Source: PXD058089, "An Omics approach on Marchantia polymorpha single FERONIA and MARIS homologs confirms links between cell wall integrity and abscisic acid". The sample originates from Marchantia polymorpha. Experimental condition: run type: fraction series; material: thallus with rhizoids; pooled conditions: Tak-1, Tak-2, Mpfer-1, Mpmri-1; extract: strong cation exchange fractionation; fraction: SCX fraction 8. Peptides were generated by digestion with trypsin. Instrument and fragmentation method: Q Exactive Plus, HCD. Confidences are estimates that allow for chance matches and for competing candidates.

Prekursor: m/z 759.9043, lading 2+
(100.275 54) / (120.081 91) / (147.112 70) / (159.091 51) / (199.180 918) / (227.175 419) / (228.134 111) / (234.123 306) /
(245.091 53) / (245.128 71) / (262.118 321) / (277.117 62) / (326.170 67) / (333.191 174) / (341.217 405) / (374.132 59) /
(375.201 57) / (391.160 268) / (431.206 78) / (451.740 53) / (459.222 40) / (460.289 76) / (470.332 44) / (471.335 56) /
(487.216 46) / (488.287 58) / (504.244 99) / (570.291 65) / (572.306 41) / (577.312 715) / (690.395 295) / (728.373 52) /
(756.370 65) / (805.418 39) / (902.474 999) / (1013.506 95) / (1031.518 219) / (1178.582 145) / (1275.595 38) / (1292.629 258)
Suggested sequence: LINFEPDLPFWK
Confidence in the match: firm, 99%
PTMs: none
Molecular formula: C76H107N15O18
Calculated monoisotopic mass: 1517.7919 Da
Intensity explained: 94%
Backbone bonds with an ion: 9 of 11
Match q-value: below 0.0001
Neutral mass: 1517.794 Da
Fragment annotation:
ion	m/z
immonium F	120.08
y1	147.11
immonium W	159.09
a2	199.18
b2	227.18
internal-IN	228.13
internal-NF-CO	234.12
internal-PF	245.13
internal-NF	262.12
internal-FE	277.12
internal-PDL	326.17
y2	333.19
b3	341.22
internal-INF	375.20
internal-NFE	391.16
internal-PFW	431.21
y7 2+	451.74
a4	460.29
b4	488.29
internal-INFE	504.24
internal-PDLPF	570.29
y4	577.31
y5	690.40
internal-PDLPFW	756.37
y6	805.42
y7	902.47
y8-H2O	1013.51
y8	1031.52
y9	1178.58
y10-NH3	1275.60
y10	1292.63